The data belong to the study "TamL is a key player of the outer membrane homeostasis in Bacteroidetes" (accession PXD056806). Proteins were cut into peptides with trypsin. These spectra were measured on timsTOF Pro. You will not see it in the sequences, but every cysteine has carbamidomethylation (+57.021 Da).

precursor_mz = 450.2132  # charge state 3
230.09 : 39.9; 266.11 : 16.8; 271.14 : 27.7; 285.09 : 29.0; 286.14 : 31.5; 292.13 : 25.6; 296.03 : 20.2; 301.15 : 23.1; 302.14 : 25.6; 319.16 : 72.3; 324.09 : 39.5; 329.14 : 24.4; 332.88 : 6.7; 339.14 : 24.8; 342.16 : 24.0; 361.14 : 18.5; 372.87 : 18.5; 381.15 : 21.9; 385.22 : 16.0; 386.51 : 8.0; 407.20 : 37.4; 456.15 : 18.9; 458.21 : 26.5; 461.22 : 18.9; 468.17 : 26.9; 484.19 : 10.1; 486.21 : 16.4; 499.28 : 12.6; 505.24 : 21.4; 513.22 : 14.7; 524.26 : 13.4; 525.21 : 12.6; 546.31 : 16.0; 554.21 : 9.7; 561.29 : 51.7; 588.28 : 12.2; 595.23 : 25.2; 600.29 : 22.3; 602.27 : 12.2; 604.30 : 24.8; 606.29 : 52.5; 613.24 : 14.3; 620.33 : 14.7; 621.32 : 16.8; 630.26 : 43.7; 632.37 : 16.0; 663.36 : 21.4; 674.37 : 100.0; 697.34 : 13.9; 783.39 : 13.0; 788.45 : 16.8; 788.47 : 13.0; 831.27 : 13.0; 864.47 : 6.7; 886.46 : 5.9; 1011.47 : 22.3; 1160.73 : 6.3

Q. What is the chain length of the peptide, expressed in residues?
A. 12 amino acid residues.

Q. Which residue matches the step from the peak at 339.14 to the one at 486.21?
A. Observed difference: 147.07. Matching residue: phenylalanine (F). Residue mass: 147.07.

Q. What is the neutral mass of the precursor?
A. 1347.618 Da [(m/z − 1.00728) × 3].

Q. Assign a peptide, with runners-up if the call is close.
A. SNHFGSLTWDGK
ID confidence: very strong

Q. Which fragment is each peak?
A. 319.16 (y3 +DGK); 505.24 (y4 +W); 606.29 (y5 +T); 339.14 (b3 +SNH); 486.21 (b4 +F); 630.26 (b6 +GS); 301.15 (y3-18); 302.14 (y3-17); 588.28 (y5-18); 525.21 (b5-18); 613.24 (b6-17); 602.27 (a6); 292.13 (internal FGS); 342.16 (internal HFG)